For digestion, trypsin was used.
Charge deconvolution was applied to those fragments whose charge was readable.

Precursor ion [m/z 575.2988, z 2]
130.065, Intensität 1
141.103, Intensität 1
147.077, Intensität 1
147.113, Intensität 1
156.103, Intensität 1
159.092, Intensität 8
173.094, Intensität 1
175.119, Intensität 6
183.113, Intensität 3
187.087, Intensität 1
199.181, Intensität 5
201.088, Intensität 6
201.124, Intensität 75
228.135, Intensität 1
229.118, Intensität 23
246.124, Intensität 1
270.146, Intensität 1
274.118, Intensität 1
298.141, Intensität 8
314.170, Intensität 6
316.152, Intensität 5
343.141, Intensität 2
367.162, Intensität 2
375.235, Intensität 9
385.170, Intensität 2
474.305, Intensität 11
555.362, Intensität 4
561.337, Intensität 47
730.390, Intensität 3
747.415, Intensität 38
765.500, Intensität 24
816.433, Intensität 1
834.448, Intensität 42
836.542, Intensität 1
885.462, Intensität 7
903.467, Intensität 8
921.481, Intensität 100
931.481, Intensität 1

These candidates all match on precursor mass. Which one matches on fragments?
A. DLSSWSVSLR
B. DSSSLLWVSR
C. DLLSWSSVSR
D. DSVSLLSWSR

Option A.

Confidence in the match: high
Annotation:
159.092,imm(W)
175.119,y1
201.124,a2
229.118,b2
246.124,int. SW-CO
274.118,int. SW
298.141,b3-H2O
316.152,b3
375.235,y3
385.170,b4-H2O
474.305,y4
561.337,y5
730.390,y6-NH3
747.415,y6
816.433,y7-H2O
834.448,y7
903.467,y8-H2O
921.481,y8